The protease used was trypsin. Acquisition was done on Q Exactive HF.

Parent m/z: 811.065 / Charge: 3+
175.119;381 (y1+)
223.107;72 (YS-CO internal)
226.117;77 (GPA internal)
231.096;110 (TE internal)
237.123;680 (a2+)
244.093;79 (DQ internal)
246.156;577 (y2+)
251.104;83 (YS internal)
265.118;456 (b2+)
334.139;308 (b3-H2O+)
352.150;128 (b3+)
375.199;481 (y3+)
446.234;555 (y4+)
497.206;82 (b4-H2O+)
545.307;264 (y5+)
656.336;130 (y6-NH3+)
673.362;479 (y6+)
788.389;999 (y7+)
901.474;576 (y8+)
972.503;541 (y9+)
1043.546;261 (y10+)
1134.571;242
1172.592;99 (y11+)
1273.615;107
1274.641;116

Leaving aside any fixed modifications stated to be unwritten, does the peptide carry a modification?
No modifications to list.

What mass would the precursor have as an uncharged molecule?
Multiplying (m/z − 1.00728) by 3 gives a neutral mass of 2430.173 Da.

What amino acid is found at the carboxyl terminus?
It is arginine (R).

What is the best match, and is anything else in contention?
TYSYLGPAGTFTEAALDQVAEAR (confidence 99%)

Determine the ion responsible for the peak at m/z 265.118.
Identity of m/z 265.118: b2+ - the first 2 residues (TY), charge 1+.

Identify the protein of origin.
Prephenate dehydratase (pheA, A0ACD4B4W1, Microbacterium maritypicum), residues 6 to 28.